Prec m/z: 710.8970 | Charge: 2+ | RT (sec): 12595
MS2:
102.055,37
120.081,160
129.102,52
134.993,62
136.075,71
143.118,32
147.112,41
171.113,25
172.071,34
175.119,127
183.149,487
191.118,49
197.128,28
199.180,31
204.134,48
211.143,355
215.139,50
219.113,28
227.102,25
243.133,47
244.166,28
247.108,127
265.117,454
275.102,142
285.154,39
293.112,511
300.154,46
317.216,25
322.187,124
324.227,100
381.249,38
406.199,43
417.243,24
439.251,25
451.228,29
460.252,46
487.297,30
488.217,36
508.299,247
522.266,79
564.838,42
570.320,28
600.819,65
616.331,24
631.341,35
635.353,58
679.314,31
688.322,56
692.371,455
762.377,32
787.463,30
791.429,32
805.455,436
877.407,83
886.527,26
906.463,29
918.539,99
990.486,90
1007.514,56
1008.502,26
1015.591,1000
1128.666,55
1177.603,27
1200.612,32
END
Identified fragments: 175.119 is y1, 322.187 is y2, 451.228 is y3, 522.266 is y4, 635.353 is y5, 692.371 is y6, 805.455 is y7, 918.539 is y8, 1015.591 is y9, 508.299 is y9^2, 1128.666 is y10, 564.838 is y10^2, 293.112 is b2, 406.199 is b3, 616.331 is b5, 275.102 is b2-H2O, 102.055 is a1, 265.117 is a2, 143.118 is int. LG-CO, 171.113 is int. LG, 183.149 is int. LP-CO, 211.143 is int. LP, 324.227 is int. LPI, 381.249 is int. PILG, 120.081 is immonium F, 136.075 is immonium Y
Leading candidate: EYLPILGLAEFR, 0.99
Modified residues: none | Observed mass: 1419.779 Da

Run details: The sample analysed here came from Homo sapiens. Fragmentation by HCD.